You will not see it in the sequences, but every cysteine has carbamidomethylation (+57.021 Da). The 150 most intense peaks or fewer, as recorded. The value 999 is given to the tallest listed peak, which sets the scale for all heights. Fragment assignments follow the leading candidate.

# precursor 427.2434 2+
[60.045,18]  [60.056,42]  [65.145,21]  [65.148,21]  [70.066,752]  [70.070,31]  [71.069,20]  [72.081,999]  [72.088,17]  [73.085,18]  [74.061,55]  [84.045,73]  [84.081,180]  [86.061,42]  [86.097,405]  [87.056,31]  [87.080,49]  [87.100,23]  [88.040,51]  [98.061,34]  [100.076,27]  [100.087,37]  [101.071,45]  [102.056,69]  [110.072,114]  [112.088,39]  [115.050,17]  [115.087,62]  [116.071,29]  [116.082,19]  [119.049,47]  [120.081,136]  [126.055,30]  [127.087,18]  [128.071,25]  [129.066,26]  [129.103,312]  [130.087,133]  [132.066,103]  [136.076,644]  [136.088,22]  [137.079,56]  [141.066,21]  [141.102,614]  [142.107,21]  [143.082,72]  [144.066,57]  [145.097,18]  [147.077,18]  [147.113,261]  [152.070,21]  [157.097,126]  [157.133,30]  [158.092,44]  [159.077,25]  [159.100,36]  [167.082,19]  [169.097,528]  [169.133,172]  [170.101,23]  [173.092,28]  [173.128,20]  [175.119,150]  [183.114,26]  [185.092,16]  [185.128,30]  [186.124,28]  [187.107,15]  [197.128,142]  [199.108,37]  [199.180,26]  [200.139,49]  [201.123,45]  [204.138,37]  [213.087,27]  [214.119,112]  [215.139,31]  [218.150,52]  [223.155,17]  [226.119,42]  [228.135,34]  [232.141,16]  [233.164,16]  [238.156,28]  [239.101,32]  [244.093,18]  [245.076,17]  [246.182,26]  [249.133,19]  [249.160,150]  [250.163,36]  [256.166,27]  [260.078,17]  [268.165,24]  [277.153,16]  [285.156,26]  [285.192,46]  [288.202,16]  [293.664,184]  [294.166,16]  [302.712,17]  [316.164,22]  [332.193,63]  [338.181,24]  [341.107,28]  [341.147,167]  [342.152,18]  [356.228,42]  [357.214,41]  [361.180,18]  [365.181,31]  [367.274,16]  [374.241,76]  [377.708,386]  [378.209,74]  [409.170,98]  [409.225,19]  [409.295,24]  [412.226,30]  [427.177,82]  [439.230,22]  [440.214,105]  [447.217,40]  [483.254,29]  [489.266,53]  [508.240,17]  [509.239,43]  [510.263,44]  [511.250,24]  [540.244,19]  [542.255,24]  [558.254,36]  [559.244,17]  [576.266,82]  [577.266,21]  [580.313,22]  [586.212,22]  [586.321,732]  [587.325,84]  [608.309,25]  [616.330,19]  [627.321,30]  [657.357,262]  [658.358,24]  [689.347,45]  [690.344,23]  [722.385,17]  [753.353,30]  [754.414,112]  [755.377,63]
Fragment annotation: y1 +K (147.113); y2 +V (246.182); y3 +Q (374.241); y4 +D (489.266); y5 +P (586.321); y5++ (293.664); y6 +A (657.357); y7 +P (754.414); y7++ (377.708); b2 +VP (197.128); b3 +A (268.165); b6 +PDQ (608.309); y1-H2O (129.103); y1-NH3 (130.087); y3-H2O (356.228); y3-NH3 (357.214); a2 (169.133); a6 (580.313); internal PA-CO (141.102); internal PA (169.097); internal PD-CO (185.092); internal QV-CO (200.139); internal PD (213.087); internal QV (228.135); internal DQ (244.093); internal PDQ (341.147); internal PDQV (440.214); internal PAPDQ (509.239); imm P (70.066); imm V (72.081); imm Q-NH3 (84.045); imm K-NH3 (84.081); imm D (88.040); imm Q (101.071); imm P M+1 (71.069); imm V M+1 (73.085); internal PA-CO M+1 (142.107); internal PA M+1 (170.101); y5++ M+1 (294.166); internal PDQ M+1 (342.152); y7++ M+1 (378.209); y5 M+1 (587.325); y6 M+1 (658.358)
Proposed sequence: VPAPDQVK (confident, 99%)
Chemical formula: C38H64N10O12; Monoisotopic mass: 852.4705 Da; Precursor error: +2.0 ppm; Matched intensity: 58%; Bonds covered: 7 of 7; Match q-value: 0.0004; Protein's organism: Caenorhabditis elegans; Precursor neutral mass: 852.472 Da; Residues whose order the peaks leave open: none

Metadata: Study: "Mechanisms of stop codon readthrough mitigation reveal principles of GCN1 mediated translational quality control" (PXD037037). The study covers Caenorhabditis elegans and Homo sapiens. The protease here was trypsin. Fragmentation by HCD; spectra measured on Q Exactive HF.